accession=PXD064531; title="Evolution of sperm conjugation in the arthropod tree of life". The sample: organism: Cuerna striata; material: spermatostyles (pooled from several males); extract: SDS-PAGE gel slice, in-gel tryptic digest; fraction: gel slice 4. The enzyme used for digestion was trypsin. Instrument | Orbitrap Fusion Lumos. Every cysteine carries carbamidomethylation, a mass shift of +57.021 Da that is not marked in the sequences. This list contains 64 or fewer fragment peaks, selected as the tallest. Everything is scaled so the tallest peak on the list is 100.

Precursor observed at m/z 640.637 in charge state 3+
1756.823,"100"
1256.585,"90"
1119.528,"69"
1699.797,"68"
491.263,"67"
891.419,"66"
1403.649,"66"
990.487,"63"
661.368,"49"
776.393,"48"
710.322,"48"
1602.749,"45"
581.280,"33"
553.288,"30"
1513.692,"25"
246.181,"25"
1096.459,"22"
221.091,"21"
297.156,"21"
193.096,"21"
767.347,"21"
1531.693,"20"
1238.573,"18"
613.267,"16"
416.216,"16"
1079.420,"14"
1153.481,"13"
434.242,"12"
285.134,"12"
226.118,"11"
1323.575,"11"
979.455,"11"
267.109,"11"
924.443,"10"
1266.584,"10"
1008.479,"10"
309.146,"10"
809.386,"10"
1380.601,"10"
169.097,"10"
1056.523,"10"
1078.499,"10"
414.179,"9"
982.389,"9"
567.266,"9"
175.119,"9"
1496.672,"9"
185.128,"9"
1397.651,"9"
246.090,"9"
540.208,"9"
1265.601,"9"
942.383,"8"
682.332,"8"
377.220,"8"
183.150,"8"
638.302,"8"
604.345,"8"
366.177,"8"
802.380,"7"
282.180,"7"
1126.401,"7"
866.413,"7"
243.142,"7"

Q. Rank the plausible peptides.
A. YGPAQFHEVDDGIGGMVK
Match probability: 99%
Other candidates: n/a

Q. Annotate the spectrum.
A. [(169.10, "internal PA"), (193.10, "a_2"), (221.09, "b_2"), (226.12, "internal GPA"), (246.09, "internal GGM"), (246.18, "y_2"), (267.11, "internal HE"), (285.13, "internal FH"), (297.16, "internal PAQ"), (366.18, "internal HEV"), (377.22, "y_3"), (434.24, "y_4"), (491.26, "y_5"), (581.28, "internal PAQFH"), (604.35, "y_6"), (661.37, "y_7"), (710.32, "internal PAQFHE"), (776.39, "y_8"), (891.42, "y_9"), (990.49, "y_10"), (1119.53, "y_11"), (1238.57, "y_12-H2O"), (1256.59, "y_12"), (1403.65, "y_13"), (1513.69, "y_14-H2O"), (1602.75, "y_15"), (1699.80, "y_16"), (1756.82, "y_17")]

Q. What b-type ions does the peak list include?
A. b2.

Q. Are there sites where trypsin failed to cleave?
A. None.